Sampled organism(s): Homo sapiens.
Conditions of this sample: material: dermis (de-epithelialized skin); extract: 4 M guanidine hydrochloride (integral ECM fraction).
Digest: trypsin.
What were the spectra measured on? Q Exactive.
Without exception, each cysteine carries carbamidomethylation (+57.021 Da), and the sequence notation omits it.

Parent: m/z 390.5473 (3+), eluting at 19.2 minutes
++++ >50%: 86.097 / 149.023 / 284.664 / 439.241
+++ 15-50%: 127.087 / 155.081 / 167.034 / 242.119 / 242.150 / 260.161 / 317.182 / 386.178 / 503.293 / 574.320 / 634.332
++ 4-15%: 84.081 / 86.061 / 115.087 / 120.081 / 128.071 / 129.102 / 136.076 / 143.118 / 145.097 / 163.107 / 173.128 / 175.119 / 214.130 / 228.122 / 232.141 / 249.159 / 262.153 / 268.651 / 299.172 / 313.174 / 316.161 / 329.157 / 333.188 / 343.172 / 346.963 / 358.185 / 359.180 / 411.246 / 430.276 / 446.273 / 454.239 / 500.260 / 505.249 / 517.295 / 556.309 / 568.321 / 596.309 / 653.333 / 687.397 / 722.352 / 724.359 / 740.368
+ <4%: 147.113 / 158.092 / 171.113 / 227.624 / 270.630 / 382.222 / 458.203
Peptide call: GDRGPIGSIGP[Oxidation]K
Probability correct: 75%
Measured neutral mass: 1168.620 Da
Fragment ions: 84.081 (imm. K-NH3); 86.097 (imm. L/I); 129.102 (y1-H2O); 147.113 (y1); 242.119 (b5^2+); 242.150 (y2-H2O); 260.161 (y2); 299.172 (y3-H2O); 317.182 (y3); 329.157 (b3); 358.185 (a4); 386.178 (b4); 517.295 (y5); 556.309 (y6-H2O); 568.321 (a6); 574.320 (y6); 596.309 (b6); 653.333 (b7); 687.397 (y7); 722.352 (b8-H2O); 740.368 (b8)